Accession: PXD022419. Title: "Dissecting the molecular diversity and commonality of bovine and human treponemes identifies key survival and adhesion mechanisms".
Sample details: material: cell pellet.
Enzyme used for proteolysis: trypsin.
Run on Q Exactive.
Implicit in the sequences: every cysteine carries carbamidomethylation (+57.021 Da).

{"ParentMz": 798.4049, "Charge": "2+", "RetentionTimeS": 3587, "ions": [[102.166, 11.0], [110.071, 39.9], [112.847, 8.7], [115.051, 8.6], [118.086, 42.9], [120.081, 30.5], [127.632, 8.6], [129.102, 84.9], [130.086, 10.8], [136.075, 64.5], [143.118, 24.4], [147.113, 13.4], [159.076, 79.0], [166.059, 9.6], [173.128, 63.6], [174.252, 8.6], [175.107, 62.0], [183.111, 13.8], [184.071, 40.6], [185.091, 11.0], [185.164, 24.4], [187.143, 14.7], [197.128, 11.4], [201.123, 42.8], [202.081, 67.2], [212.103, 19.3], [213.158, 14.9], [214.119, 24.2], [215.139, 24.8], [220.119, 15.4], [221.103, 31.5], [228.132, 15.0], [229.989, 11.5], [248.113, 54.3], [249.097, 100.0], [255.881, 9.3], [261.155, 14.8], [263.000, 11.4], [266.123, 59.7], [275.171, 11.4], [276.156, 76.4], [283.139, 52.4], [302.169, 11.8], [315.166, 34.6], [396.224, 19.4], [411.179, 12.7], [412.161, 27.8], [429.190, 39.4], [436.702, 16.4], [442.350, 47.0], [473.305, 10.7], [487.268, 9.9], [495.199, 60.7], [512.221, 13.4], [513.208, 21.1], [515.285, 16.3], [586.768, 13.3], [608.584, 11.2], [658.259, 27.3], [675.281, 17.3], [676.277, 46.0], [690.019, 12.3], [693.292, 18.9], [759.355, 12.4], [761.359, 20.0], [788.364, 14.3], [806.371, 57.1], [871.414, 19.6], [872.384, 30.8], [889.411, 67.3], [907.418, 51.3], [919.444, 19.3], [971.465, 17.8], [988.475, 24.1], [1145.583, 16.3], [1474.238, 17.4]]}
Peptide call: QHYTYLTVNSITGV, probability 0.99
Mods: none; Molecular formula: C72H110N18O23; Calculated monoisotopic mass: 1594.7991 Da; Share of listed intensity explained: 61%; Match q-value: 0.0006; Measured neutral mass: 1594.795 Da; Residues whose order the peaks leave open: Q1-H2, T4-Y5, V8-I11
Labelled peaks: 110.071 -> H immonium, 118.086 -> y1, 136.075 -> Y immonium, 159.076 -> int. TG, 173.128 -> int. TV-CO, 175.107 -> y2, 183.111 -> int. TV-H2O, 184.071 -> int. NS-H2O, 187.143 -> int. LT-CO, 197.128 -> int. LT-H2O, 201.123 -> int. TV, 202.081 -> int. NS, 214.119 -> int. VN, 215.139 -> int. LT, 248.113 -> b2-H2O, 249.097 -> b2-NH3, 266.123 -> b2, 276.156 -> y3, 302.169 -> int. SIT, 315.166 -> int. TVN, 411.179 -> b3-H2O, 412.161 -> b3-NH3, 429.190 -> b3, 512.221 -> b4-H2O, 513.208 -> b4-NH3, 675.281 -> b5-H2O, 676.277 -> b5-NH3, 693.292 -> b5, 788.364 -> b6-H2O, 806.371 -> b6, 889.411 -> b7-H2O, 907.418 -> b7, 988.475 -> b8-H2O